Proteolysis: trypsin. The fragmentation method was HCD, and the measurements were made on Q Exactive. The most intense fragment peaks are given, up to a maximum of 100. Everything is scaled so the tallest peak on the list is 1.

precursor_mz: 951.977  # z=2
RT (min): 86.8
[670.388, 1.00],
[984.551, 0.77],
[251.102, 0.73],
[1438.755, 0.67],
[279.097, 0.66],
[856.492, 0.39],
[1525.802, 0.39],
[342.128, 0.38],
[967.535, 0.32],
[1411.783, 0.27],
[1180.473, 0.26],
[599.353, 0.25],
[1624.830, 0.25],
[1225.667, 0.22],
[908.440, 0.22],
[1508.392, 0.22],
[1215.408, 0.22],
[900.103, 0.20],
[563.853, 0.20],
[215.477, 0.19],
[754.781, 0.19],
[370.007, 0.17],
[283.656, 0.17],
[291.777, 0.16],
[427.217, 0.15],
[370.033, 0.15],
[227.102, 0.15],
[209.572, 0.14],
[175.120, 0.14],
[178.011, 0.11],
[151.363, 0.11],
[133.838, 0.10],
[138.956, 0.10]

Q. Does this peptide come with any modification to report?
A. No reportable modification.

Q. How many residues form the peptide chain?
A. The peptide has 17 residues.

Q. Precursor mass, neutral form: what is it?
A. By the relation M = (m/z − 1.00728) × 2, M is 1901.939 Da.

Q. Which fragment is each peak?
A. 175.120 is y1, 227.102 is internal PE, 251.102 is a2, 279.097 is b2, 342.128 is internal PED, 599.353 is y5, 670.388 is y6, 856.492 is y8, 967.535 is y9-NH3, 984.551 is y9, 1438.755 is y13, 1525.802 is y14

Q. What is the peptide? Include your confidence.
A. DYVSPEDIQSVAPDVLR (99%)

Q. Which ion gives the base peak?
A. m/z 670.388, ion y6, the last 6 residues (APDVLR), charge 1+.

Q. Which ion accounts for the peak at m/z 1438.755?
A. Assignment for m/z 1438.755: y13, i.e. the last 13 residues (PEDIQSVAPDVLR), charge 1+.